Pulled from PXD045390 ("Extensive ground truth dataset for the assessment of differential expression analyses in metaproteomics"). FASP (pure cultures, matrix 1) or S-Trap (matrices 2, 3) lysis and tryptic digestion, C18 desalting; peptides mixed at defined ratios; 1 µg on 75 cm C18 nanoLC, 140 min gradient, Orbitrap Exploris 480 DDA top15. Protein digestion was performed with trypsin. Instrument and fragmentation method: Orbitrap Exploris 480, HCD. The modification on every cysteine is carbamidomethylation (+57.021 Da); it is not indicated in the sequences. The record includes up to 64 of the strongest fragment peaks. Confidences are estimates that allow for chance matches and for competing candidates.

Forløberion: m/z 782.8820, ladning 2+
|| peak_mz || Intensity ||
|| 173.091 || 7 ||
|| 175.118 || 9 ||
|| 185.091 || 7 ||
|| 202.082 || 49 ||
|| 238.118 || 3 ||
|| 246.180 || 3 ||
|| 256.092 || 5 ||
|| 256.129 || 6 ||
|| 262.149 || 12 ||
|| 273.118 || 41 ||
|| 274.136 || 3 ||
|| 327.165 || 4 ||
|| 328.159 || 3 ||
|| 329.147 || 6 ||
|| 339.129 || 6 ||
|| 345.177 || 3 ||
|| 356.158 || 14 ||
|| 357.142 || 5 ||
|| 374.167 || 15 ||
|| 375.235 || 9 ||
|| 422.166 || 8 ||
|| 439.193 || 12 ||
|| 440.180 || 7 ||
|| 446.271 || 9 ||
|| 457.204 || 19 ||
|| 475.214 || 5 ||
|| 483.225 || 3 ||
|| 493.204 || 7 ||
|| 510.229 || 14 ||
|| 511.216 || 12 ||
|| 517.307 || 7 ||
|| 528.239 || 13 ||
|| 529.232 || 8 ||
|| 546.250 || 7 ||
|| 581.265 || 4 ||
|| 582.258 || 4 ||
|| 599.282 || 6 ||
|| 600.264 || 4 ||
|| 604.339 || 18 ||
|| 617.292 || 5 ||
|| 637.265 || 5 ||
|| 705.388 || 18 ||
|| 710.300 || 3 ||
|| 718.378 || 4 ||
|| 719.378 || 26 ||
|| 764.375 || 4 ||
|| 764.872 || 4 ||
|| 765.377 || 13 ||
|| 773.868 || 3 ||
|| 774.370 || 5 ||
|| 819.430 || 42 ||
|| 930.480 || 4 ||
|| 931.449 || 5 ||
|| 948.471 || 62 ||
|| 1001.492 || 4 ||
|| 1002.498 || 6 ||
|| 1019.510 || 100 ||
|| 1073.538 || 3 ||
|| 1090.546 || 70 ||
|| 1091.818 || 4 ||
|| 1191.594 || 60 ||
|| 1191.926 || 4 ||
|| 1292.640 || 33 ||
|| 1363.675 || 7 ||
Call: SNATTAAENTSAALSR
Confidence: 0.99
Mods: none | Elemental formula: C61H105N21O27 | Precursor error: +0.4 ppm | Neutral mass: 1563.749 Da
Annotation:
173.09: int. AT
175.12: y1
202.08: b2
256.09: b3-NH3
256.13: int. ATT-H2O
262.15: y2
273.12: b3
274.14: int. ATT
345.18: int. ATTA
356.16: b4-H2O
357.14: b4-NH3
374.17: b4
375.24: y3
446.27: y4
457.20: b5-H2O
475.21: b5
517.31: y5
528.24: b6-H2O
546.25: b6
599.28: b7-H2O
600.26: b7-NH3
604.34: y6
617.29: b7
705.39: y7
773.87: prec-H2O^2
774.37: prec-NH3^2
819.43: y8
931.45: y9-NH3
948.47: y9
1001.49: y10-H2O
1019.51: y10
1090.55: y11
1191.59: y12
1292.64: y13
1363.68: y14